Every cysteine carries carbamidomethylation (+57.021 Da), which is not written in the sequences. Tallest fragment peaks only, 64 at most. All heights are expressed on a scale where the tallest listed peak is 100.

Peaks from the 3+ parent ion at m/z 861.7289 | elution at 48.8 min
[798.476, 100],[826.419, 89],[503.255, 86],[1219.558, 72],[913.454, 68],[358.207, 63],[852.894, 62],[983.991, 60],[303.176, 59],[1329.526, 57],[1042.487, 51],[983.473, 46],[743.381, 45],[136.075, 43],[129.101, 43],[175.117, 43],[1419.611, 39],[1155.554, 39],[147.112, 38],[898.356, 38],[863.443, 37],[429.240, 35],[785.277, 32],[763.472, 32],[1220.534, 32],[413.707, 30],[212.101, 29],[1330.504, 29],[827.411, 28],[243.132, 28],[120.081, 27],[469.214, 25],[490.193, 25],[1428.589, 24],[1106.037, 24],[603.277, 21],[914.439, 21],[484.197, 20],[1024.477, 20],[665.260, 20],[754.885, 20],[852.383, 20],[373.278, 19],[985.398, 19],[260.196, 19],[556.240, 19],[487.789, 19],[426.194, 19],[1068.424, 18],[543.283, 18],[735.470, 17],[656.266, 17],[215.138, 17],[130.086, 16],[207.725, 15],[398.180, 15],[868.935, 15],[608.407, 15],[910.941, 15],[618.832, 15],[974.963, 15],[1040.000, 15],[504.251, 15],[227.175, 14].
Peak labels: 147.112 [y1], 358.207 [y3], 429.240 [y4], 543.283 [y5], 826.419 [y7], 413.707 [y7++], 913.454 [y8], 1042.487 [y9], 1155.554 [y10], 785.277 [b6], 898.356 [b7], 985.398 [b8], 1329.526 [b12], 665.260 [b12++], 1428.589 [b13], 129.101 [y1-H2O], 130.086 [y1-NH3], 1024.477 [y9-H2O], 484.197 [b8-H2O++], 1068.424 [b9-H2O], 656.266 [b12-H2O++], 398.180 [internal-PWN], 469.214 [internal-W[+31.9898]HI]
What it could be:
  DENAW[+31.9898]HISTEGGVLESPWNAPNK, probability 0.80
Neutral mass: 2582.165 Da

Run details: Digestion: trypsin. The fragmentation method was HCD, and the measurements were made on Q Exactive.